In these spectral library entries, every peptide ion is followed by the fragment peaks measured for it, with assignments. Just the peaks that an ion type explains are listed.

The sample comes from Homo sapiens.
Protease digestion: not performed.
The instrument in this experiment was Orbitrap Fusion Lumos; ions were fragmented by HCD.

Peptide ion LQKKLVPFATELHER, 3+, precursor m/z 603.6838
  [120.081,39%] <imm F>
  [197.128,15%] <int VP>
  [217.133,28%] <int PF-28>
  [242.150,36%] <b2>
  [245.128,25%] <int PF>
  [257.197,16%] <int KK>
  [392.700,34%] <y6^2>
  [441.219,41%] <y3>
  [469.347,26%] <int KKLV>
  [477.809,16%] <b8^2>
  [523.303,15%] <y13^3>
  [541.276,16%] <y9-18^2>
  [550.280,69%] <y9^2>
  [554.304,57%] <y4>
  [597.681,19%] <parent-18^3>
  [598.020,29%] <parent-18^3 M+1>
  [599.815,19%] <y10^2>
  [611.423,15%] <b5>
  [683.344,57%] <y5>
  [710.493,54%] <b6>
  [720.403,27%] <y12^2>
  [784.388,100%] <y6>
  [855.430,93%] <y7>
  [1002.500,44%] <y8>
  [1025.650,15%] <b9>
  [1099.552,90%] <y9>
Confidence in the match: 99%

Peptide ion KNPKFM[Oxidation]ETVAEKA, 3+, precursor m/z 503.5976
  [218.150,43%] <y2>
  [226.118,26%] <b2-17>
  [243.145,22%] <b2>
  [418.229,23%] <y4>
  [482.264,22%] <parent-64^3>
  [497.922,52%] <parent-17^3>
  [517.298,15%] <y5>
  [546.282,16%] <b9^2>
  [581.799,19%] <b10^2>
  [585.298,13%] <y10^2>
  [601.825,13%] <y11-64^2>
  [618.348,13%] <y6>
  [633.823,100%] <y11^2>
  [646.321,20%] <b11^2>
  [690.845,43%] <y12^2>
  [1041.492,18%] <y9>
Confidence in the match: 99%